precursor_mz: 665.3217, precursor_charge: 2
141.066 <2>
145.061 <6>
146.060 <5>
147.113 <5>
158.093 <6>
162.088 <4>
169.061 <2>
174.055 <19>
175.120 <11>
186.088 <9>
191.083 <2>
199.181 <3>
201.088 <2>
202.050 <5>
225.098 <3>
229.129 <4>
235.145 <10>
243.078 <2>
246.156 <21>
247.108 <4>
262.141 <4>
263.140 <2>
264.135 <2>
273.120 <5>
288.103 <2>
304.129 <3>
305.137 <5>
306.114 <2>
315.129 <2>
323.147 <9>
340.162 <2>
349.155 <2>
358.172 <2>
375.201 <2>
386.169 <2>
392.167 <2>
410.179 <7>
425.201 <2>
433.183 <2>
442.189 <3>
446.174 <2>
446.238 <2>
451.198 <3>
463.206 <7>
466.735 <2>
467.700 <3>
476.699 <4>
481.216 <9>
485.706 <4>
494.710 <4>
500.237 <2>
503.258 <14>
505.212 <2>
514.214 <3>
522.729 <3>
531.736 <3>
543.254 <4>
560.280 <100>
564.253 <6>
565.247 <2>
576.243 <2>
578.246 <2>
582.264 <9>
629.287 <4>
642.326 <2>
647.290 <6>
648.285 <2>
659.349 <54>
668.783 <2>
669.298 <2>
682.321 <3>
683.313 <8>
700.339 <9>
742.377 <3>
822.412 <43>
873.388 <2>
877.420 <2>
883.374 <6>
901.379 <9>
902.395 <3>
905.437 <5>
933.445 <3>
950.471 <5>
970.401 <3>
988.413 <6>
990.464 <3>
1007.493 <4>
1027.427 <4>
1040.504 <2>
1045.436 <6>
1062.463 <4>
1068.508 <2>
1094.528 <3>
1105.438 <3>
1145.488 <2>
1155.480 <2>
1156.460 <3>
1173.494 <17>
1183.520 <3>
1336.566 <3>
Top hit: IRDDEIYYDK
P(correct): 90%
Precursor error: +3.0 ppm
Intensity explained: 5%
Bond coverage: 6 of 9
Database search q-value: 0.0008
Neutral mass: 1328.629 Da
Order taken from the database: I1-D4
Annotated peaks: y1 = 147.113 | y2 = 262.141 | y3 = 425.201 | b4 = 500.237 | b5 = 629.287 | b6 = 742.377 | b7 = 905.437 | a8 = 1040.504 | b8 = 1068.508 | b9 = 1183.520

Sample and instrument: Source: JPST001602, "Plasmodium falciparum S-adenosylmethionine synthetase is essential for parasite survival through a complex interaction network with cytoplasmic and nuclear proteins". Sample details: organism: Plasmodium falciparum; strain: NF54; extract: streptavidin pull-down of biotinylated proteins; method: nanoLC-MS/MS Orbitrap Exploris 480 DDA positive mode. The digestion used trypsin. Fragmentation mode: HCD.